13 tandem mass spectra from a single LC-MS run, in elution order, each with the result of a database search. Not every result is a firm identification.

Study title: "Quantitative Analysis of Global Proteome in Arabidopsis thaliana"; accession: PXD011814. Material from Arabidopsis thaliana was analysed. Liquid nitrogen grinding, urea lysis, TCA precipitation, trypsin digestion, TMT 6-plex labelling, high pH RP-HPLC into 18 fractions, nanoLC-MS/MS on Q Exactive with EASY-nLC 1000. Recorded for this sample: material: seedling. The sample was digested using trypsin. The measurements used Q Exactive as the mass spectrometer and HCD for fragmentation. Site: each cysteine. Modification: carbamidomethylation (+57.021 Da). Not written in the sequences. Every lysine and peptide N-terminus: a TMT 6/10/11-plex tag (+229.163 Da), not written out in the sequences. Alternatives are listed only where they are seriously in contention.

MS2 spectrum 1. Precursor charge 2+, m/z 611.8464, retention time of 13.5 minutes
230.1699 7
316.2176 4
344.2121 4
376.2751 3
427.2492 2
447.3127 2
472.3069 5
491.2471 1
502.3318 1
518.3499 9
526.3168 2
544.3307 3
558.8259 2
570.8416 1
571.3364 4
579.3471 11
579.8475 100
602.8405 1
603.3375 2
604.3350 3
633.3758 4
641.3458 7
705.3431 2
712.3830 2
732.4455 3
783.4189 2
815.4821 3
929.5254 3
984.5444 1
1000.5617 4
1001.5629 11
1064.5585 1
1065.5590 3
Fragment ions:
prec-CH4SO^2: 579.8475
y3: 518.3499
b4-CH4SO: 641.3458
intact tag: 230.1699
y4: 633.3758
b1: 344.2121
a1: 316.2176
y6-CH4SO: 815.4821
y1: 376.2751
y5: 732.4455
b4: 705.3431
b2-CH4SO: 427.2492
prec-NH3^2: 603.3375
y2: 447.3127
b5-CH4SO: 712.3830
b3-CH4SO: 526.3168
b6-CH4SO: 783.4189
prec-H2O^2: 602.8405
b2: 491.2471
Plausible peptides: {"NM[Oxidation]VDAAK": "very high"}
Molecular formula: C46[13C]8H93N11[15N]2O16S
Calculated monoisotopic mass: 1221.6793 Da
Precursor mass error: -0.9 ppm
Explained intensity: 74%
Precursor neutral mass: 1221.678 Da

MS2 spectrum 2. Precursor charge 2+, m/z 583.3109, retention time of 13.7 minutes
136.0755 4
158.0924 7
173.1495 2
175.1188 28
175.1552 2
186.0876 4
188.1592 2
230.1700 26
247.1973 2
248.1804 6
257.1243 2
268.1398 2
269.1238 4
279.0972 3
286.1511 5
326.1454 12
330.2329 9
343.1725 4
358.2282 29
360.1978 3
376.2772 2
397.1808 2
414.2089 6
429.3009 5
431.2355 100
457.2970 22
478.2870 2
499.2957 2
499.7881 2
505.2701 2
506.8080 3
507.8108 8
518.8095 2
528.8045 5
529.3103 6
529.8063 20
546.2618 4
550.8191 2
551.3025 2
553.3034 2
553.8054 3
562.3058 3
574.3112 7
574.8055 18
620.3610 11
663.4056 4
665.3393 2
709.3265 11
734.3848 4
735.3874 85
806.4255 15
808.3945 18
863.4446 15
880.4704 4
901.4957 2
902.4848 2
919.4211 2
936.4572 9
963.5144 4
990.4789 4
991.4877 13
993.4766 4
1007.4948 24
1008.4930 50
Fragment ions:
y4: 431.2355
b4: 735.3874
b1: 358.2282
y1: 175.1188
intact tag: 230.1700
b2: 457.2970
y7: 808.3945
b6: 863.4446
b5: 806.4255
b3: 620.3610
y6: 709.3265
a1: 330.2329
prec-H2O^2: 574.3112
y1-NH3: 158.0924
y4-NH3: 414.2089
y2-NH3: 286.1511
a2: 429.3009
y5: 546.2618
y3-NH3: 343.1725
GQ internal: 186.0876
immonium Y: 136.0755
YD internal: 279.0972
y3: 360.1978
AGQ internal: 257.1243
Plausible peptides: {"QVYDAGQR": "very high"}
Molecular formula: C47[13C]4H81N14[15N]O16
Calculated monoisotopic mass: 1164.6090 Da
Precursor mass error: -1.5 ppm
Explained intensity: 63%
Organism: Arabidopsis thaliana
Precursor neutral mass: 1164.607 Da

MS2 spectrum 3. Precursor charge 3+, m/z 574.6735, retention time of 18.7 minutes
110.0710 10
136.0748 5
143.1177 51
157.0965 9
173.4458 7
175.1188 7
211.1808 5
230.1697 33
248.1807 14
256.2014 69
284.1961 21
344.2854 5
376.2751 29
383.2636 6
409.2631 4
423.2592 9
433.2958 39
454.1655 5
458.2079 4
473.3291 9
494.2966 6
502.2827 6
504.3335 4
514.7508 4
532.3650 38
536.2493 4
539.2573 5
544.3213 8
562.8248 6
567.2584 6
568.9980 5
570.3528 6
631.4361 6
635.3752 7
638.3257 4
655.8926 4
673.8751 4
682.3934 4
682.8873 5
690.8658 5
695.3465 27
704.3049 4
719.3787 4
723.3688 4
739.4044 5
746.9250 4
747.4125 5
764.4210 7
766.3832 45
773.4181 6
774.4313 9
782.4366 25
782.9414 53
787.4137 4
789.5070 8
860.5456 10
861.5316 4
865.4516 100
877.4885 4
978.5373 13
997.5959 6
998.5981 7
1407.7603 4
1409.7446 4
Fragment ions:
intact tag: 230.1697
y1: 376.2751
b3^2: 423.2592
b5^2: 544.3213
y3: 635.3752
y4: 764.4210
prec-NH3^3: 568.9980
y5: 877.4885
b7^2: 673.8751
y2: 504.3335
y7^2: 682.3934
Plausible peptides: {"EKEIEMQK": "high"}
Molecular formula: C67[13C]12H135N14[15N]3O22S
Calculated monoisotopic mass: 1721.0002 Da
Precursor mass error: -0.9 ppm
Explained intensity: 14%
Precursor neutral mass: 1720.999 Da

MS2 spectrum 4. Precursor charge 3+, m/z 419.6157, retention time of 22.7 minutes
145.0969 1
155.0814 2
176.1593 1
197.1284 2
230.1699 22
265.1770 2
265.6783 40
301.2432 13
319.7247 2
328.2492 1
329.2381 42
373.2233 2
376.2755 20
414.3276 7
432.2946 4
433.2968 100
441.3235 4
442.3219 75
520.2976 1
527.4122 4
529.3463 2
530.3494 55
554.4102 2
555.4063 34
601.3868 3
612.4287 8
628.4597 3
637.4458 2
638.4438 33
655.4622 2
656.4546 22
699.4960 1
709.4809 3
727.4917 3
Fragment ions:
y2: 433.2968
b2: 442.3219
y3: 530.3494
b1: 329.2381
y3^2: 265.6783
b3: 555.4063
b4-H2O: 638.4438
b4: 656.4546
intact tag: 230.1699
y1: 376.2755
a1: 301.2432
a2: 414.3276
a3: 527.4122
y4: 601.3868
a4: 628.4597
b5-H2O: 709.4809
b5: 727.4917
PG internal: 155.0814
a5: 699.4960
Plausible peptides: {"VIITAPGK": "low", "VLITAPGK": "low"}
Precursor neutral mass: 1255.825 Da

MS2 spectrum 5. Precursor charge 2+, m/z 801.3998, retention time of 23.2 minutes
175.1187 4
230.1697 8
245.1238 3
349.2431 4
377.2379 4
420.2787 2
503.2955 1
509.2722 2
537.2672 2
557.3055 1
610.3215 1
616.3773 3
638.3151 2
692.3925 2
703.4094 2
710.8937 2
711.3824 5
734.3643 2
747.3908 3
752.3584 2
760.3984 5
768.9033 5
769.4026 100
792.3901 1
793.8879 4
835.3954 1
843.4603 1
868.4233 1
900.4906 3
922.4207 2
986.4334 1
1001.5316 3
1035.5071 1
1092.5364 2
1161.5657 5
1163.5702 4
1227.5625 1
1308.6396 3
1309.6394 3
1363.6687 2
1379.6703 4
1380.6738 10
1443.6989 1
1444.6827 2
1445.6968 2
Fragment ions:
prec-CH4SO^2: 769.4026
intact tag: 230.1697
y12-CH4SO: 1161.5657
y1: 175.1187
b1: 377.2379
b10-CH4SO: 1163.5702
a1: 349.2431
y10-CH4SO: 900.4906
y11-CH4SO: 1001.5316
y2-NH3: 245.1238
y6: 616.3773
b2: 537.2672
y7: 703.4094
b5: 752.3584
b9-CH4SO: 1092.5364
a2: 509.2722
b3: 638.3151
b8-CH4SO: 1035.5071
b6-CH4SO: 835.3954
y5: 503.2955
a3: 610.3215
b10: 1227.5625
prec-H2O^2: 792.3901
b7: 986.4334
Plausible peptides: {"FCTGGM[Oxidation]SLGAISR": "high"}
Molecular formula: C64[13C]4H113N18[15N]O21S2
Calculated monoisotopic mass: 1600.7904 Da
Precursor mass error: -3.4 ppm
Explained intensity: 73%
Precursor neutral mass: 1600.785 Da

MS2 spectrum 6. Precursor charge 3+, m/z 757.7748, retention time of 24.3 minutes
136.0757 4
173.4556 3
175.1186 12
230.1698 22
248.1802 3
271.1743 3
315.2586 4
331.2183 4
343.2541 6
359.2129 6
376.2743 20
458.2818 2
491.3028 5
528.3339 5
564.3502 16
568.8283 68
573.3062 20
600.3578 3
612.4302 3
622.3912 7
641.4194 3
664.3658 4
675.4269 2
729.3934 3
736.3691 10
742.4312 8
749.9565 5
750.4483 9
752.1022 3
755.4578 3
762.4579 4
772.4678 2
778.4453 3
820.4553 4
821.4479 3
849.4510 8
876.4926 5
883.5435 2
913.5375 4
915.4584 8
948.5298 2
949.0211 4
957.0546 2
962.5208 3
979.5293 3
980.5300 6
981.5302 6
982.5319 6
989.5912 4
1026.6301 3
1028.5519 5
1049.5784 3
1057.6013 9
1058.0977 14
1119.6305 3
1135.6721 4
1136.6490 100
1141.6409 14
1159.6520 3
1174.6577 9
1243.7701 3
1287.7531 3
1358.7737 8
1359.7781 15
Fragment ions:
intact tag: 230.1698
y1: 376.2743
b7: 915.4584
y7^2: 622.3912
b1: 359.2129
y2: 491.3028
b8: 1028.5519
a1: 331.2183
b5: 729.3934
prec-NH3^3: 752.1022
b4: 600.3578
y7: 1243.7701
b14^2: 948.5298
y14^2: 957.0546
Plausible peptides: {"EAGLEGELPQGIKDK": "high"}
Molecular formula: C92[13C]12H174N21[15N]3O31
Calculated monoisotopic mass: 2270.3090 Da
Precursor mass error: -2.8 ppm
Explained intensity: 18%
Precursor neutral mass: 2270.303 Da

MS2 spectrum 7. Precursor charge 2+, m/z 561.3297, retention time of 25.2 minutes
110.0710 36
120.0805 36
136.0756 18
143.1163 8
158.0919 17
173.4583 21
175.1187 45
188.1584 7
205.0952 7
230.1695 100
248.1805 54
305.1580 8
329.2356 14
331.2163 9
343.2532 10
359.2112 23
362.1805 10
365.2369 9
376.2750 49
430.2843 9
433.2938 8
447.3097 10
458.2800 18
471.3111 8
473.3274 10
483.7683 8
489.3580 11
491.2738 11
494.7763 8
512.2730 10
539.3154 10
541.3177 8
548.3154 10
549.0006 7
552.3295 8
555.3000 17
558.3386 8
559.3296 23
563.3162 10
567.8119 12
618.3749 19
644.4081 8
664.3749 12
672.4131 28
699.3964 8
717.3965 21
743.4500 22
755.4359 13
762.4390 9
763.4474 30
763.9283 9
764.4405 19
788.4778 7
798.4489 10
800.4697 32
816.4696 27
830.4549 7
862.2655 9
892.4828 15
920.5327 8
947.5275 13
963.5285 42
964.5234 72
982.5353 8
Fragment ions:
intact tag: 230.1695
y1: 175.1187
immonium F: 120.0805
b6: 800.4697
y7: 763.4474
b4: 672.4131
b1: 359.2112
b3: 559.3296
b5: 743.4500
b2: 458.2800
y1-NH3: 158.0919
b7: 947.5275
y6: 664.3749
y3-NH3: 362.1805
a2: 430.2843
a1: 331.2163
b3-H2O: 541.3177
y2-NH3: 305.1580
prec-H2O^2: 552.3295
Plausible peptides: {"EVTLAGFR": "very high"}
Molecular formula: C48[13C]4H85N12[15N]O14
Calculated monoisotopic mass: 1120.6443 Da
Precursor mass error: +0.4 ppm
Explained intensity: 39%
Precursor neutral mass: 1120.645 Da

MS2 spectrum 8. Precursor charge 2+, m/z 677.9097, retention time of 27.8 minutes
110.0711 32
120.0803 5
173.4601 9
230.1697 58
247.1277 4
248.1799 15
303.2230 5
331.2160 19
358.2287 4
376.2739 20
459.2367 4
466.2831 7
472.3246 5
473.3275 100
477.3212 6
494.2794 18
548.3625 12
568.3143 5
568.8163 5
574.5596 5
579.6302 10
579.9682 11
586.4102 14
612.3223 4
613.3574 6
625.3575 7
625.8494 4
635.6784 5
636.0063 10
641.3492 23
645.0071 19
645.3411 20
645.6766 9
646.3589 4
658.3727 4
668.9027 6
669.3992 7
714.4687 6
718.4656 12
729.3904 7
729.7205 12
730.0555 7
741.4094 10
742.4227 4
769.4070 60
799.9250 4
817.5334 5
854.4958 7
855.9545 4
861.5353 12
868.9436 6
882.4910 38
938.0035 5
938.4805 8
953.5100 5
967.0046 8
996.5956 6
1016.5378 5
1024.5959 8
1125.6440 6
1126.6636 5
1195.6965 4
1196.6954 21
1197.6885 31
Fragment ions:
y2: 473.3275
b4: 769.4070
intact tag: 230.1697
b5: 882.4910
b3: 641.3492
y1: 376.2739
b1: 331.2160
b2: 494.2794
y3: 586.4102
y5: 861.5353
a4: 741.4094
y6: 1024.5959
prec-NH3^2: 669.3992
a2: 466.2831
a5: 854.4958
prec-H2O^2: 668.9027
a3: 613.3574
y4: 714.4687
immonium F: 120.0803
a1: 303.2230
Plausible peptides: {"TYFQIPK": "very high"}
Molecular formula: C60[13C]8H105N11[15N]2O15
Calculated monoisotopic mass: 1353.8062 Da
Precursor mass error: -1.0 ppm
Explained intensity: 53%
Precursor neutral mass: 1353.805 Da

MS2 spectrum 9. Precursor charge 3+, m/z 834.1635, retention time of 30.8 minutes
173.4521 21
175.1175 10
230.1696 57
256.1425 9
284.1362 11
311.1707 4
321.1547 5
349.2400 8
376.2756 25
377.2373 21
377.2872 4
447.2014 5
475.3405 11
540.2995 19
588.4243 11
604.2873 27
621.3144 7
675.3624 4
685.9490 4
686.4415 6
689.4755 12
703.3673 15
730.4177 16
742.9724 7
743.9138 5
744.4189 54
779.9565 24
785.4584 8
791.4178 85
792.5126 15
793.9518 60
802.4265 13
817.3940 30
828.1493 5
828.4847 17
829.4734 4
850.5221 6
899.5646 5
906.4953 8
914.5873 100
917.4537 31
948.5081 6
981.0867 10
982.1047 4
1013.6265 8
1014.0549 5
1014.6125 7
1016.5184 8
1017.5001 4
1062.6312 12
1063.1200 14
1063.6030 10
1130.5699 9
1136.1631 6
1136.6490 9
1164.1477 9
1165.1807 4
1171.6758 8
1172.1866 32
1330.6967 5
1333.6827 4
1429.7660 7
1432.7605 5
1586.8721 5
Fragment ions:
y6: 914.5873
b9^2: 793.9518
intact tag: 230.1696
b8^2: 744.4189
b5: 917.4537
y1: 376.2756
b1: 377.2373
b2: 540.2995
prec-NH3^3: 828.4847
y10^2: 792.5126
b3: 703.3673
b14^2: 1063.1200
b4: 802.4265
y4: 689.4755
y14^2: 1062.6312
y2: 475.3405
y3: 588.4243
y13^2: 981.0867
b7: 1130.5699
b6: 1016.5184
b11^2: 906.4953
a1: 349.2400
y9^2: 742.9724
b12-NH3^2: 948.5081
y12^2: 899.5646
b9: 1586.8721
prec-H2O^3: 828.1493
a3: 675.3624
y8^2: 685.9490
Plausible peptides: {"FYYVDVNKVPQTLVK": "very high"}
Molecular formula: C111[13C]12H193N22[15N]3O29
Calculated monoisotopic mass: 2499.4710 Da
Precursor mass error: -0.9 ppm
Explained intensity: 58%
Precursor neutral mass: 2499.469 Da

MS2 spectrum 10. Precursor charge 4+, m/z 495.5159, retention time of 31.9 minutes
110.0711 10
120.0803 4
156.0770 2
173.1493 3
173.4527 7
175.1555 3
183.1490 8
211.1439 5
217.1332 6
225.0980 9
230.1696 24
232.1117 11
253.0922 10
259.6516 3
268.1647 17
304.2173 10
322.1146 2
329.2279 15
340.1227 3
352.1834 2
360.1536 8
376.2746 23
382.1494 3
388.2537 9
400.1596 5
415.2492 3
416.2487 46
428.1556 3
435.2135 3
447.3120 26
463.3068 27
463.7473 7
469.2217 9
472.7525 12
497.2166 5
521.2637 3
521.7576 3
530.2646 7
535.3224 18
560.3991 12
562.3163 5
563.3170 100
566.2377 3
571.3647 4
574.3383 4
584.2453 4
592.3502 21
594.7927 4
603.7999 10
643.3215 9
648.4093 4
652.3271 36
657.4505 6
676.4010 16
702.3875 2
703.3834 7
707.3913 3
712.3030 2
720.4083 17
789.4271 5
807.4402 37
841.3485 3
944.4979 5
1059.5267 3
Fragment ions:
b2: 563.3170
b1: 416.2487
y5: 807.4402
y9^2: 652.3271
y2: 463.3068
intact tag: 230.1696
y1: 376.2746
y3: 592.3502
a2: 535.3224
y4: 720.4083
b3: 676.4010
y6^2: 472.7525
y8^2: 603.7999
DH internal: 253.0922
immonium H: 110.0711
HS internal: 225.0980
y9-H2O^2: 643.3215
a1: 388.2537
PFD internal: 360.1536
LP-CO internal: 183.1490
y4-NH3: 703.3834
y7^2: 530.2646
y6-H2O^2: 463.7473
PFDH internal: 497.2166
FDH internal: 400.1596
LP internal: 211.1439
y5-H2O: 789.4271
y6: 944.4979
y8-H2O^2: 594.7927
PFDHS internal: 584.2453
y3-H2O: 574.3383
a3: 648.4093
immonium F: 120.0803
y7-NH3^2: 521.7576
y7: 1059.5267
y7-H2O^2: 521.2637
DHS internal: 340.1227
PFDHSQ internal: 712.3030
DHS-H2O internal: 322.1146
Plausible peptides: {"WFLPFDHSQESK": "very high"}
Molecular formula: C88[13C]8H137N19[15N]2O24
Calculated monoisotopic mass: 1978.0354 Da
Precursor mass error: -0.5 ppm
Explained intensity: 76%
Precursor neutral mass: 1978.034 Da

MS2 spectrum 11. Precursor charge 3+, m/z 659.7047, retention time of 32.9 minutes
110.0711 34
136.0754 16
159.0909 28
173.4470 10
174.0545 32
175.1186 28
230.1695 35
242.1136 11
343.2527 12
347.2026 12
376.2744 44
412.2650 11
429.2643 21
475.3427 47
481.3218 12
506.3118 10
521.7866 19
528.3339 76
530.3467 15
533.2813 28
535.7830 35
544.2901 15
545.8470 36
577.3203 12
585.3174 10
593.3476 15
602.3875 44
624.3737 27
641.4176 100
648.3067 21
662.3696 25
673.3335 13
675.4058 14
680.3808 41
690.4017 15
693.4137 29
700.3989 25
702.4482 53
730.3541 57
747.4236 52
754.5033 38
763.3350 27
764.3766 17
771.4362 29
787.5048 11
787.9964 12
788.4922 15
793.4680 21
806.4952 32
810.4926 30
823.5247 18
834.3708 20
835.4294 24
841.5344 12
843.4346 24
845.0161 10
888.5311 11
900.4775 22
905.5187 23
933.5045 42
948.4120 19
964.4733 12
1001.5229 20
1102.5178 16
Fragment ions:
b4: 641.4176
b3: 528.3339
b5: 754.5033
intact tag: 230.1695
y7-CH4SO: 771.4362
y1: 175.1186
y6-CH4SO: 700.3989
y7: 835.4294
y8-CH4SO: 900.4775
b2: 429.2643
y9-CH4SO: 1001.5229
b6-H2O: 823.5247
b6: 841.5344
y8: 964.4733
Plausible peptides: {"QAVLLSATEASEM[Oxidation]ILR": "high"}
Molecular formula: C82[13C]4H150N21[15N]O28S
Calculated monoisotopic mass: 1976.0815 Da
Precursor mass error: +5.4 ppm
Explained intensity: 28%
Organism: Arabidopsis thaliana
Precursor neutral mass: 1976.092 Da

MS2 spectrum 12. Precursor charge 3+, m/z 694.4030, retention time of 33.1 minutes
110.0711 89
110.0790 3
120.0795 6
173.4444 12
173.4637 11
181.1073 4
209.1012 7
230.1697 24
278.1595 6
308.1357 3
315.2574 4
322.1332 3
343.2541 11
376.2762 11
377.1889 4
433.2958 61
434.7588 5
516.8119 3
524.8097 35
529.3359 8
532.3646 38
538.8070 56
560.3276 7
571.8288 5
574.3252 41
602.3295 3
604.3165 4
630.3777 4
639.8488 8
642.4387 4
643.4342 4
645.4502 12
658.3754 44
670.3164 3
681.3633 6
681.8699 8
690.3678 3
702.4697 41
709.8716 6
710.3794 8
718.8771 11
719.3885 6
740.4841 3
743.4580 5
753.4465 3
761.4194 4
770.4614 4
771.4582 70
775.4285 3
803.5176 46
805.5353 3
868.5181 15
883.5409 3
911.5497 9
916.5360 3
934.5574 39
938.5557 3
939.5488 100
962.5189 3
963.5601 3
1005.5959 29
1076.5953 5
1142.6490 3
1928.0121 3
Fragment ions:
b6: 939.5488
immonium H: 110.0711
b4: 771.4582
y2: 433.2958
b7^2: 538.8070
y6: 803.5176
b3: 658.3754
b8^2: 574.3252
y5: 702.4697
y7: 934.5574
y3: 532.3646
y8: 1005.5959
intact tag: 230.1697
b5: 868.5181
y4: 645.4502
b1: 343.2541
y1: 376.2762
b11^2: 718.8771
a6: 911.5497
b9^2: 639.8488
b11-H2O^2+i: 710.3794
b2: 529.3359
b10-H2O^2+i: 681.8699
AH internal: 209.1012
b10-H2O^2: 681.3633
b11-H2O^2: 709.8716
y9^2: 571.8288
AH-CO internal: 181.1073
a1: 315.2574
a3: 630.3777
b10^2: 690.3678
b4-H2O: 753.4465
b12^2: 775.4285
y9: 1142.6490
Plausible peptides: {"IWELPAHAMTGLVGK": "very high"}
Molecular formula: C91[13C]8H159N21[15N]2O23S
Calculated monoisotopic mass: 2080.1909 Da
Precursor mass error: -1.8 ppm
Explained intensity: 84%
Precursor neutral mass: 2080.187 Da

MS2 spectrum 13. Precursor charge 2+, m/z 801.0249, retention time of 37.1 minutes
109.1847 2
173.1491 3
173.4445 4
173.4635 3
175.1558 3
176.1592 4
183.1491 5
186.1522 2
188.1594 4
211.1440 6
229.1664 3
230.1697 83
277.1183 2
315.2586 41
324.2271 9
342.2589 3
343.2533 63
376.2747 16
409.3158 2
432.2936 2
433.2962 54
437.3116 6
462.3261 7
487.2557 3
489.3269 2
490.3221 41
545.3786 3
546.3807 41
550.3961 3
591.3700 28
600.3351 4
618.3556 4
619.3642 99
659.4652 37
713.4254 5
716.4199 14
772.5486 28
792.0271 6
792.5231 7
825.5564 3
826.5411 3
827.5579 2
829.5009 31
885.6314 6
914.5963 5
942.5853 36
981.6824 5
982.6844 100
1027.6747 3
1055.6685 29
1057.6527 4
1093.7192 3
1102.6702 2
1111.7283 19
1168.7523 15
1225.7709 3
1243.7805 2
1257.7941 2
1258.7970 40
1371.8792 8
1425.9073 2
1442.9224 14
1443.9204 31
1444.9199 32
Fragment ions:
y7: 982.6844
b3: 619.3642
intact tag: 230.1697
b1: 343.2533
y2: 433.2962
b2: 490.3221
y3: 546.3807
a1: 315.2586
y9: 1258.7970
y4: 659.4652
b6: 942.5853
b5: 829.5009
b7: 1055.6685
y5: 772.5486
a3: 591.3700
y8: 1111.7283
y1: 376.2747
b8: 1168.7523
b4: 716.4199
PIL internal: 324.2271
a2: 462.3261
y6: 885.6314
PILL internal: 437.3116
PI internal: 211.1440
PI-CO internal: 183.1491
a6: 914.5963
y8-H2O: 1093.7192
b9: 1225.7709
FEPI internal: 487.2557
PILLL internal: 550.3961
a7: 1027.6747
FE internal: 277.1183
Plausible peptides: {"IFEPILLLGK": "very high"}
Molecular formula: C73[13C]8H135N13[15N]2O17
Calculated monoisotopic mass: 1600.0369 Da
Precursor mass error: -1.1 ppm
Explained intensity: 83%
Precursor neutral mass: 1600.035 Da